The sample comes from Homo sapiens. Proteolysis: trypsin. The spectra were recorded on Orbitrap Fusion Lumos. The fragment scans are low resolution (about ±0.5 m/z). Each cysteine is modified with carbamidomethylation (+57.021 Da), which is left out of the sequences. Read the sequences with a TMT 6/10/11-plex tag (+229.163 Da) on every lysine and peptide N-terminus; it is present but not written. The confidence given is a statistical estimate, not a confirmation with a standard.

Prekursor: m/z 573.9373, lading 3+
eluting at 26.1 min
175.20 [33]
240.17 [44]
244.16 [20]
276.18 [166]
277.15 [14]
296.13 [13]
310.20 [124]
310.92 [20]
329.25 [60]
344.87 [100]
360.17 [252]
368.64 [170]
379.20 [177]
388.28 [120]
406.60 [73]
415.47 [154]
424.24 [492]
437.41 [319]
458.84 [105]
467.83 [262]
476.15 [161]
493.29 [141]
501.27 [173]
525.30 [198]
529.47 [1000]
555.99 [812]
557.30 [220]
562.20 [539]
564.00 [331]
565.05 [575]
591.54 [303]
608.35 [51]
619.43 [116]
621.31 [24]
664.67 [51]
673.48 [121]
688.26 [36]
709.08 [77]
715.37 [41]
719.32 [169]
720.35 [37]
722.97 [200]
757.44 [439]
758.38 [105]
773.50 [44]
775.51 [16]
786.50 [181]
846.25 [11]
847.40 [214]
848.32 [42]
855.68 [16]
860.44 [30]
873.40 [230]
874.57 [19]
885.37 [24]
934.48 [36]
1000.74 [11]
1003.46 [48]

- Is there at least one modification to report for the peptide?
  Yes, it is modified: phosphorylation on S7 and oxidation on M9.

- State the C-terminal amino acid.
  That is arginine (R).

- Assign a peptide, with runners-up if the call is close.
  VFDQQSS[Phospho]PM[Oxidation]VTR (99%)

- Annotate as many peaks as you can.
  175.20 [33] y1
240.17 [44] unassigned
244.16 [20] unassigned
276.18 [166] y2
277.15 [14] unassigned
296.13 [13] unassigned
310.20 [124] y5^2+
310.92 [20] unassigned
329.25 [60] b1
344.87 [100] y6-98^2+
360.17 [252] b4^2+
368.64 [170] unassigned
379.20 [177] unassigned
388.28 [120] y7-98^2+
406.60 [73] unassigned
415.47 [154] unassigned
424.24 [492] b5^2+
437.41 [319] y7^2+
458.84 [105] b6-18^2+
467.83 [262] b6^2+
476.15 [161] b2
493.29 [141] unassigned
501.27 [173] y8^2+
525.30 [198] unassigned
529.47 [1000] unassigned
555.99 [812] unassigned
557.30 [220] unassigned
562.20 [539] unassigned
564.00 [331] unassigned
565.05 [575] y9^2+
591.54 [303] b3
608.35 [51] unassigned
619.43 [116] y5
621.31 [24] unassigned
664.67 [51] unassigned
673.48 [121] b9^2+
688.26 [36] y6-98
709.08 [77] unassigned
715.37 [41] unassigned
719.32 [169] b4
720.35 [37] b4 isotope
722.97 [200] b10^2+
757.44 [439] unassigned
758.38 [105] unassigned
773.50 [44] b11^2+
775.51 [16] y7-98
786.50 [181] y6
846.25 [11] unassigned
847.40 [214] b5
848.32 [42] b5 isotope
855.68 [16] unassigned
860.44 [30] unassigned
873.40 [230] y7
874.57 [19] y7 isotope
885.37 [24] unassigned
934.48 [36] b6
1000.74 [11] unassigned
1003.46 [48] b7-98

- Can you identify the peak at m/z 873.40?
  m/z 873.40 is labelled y7, which refers to the last 7 residues (SSPMVTR), charge 1+.

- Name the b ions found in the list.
  b1, b2, b3, b4, b5, b6, b9, b10 and b11.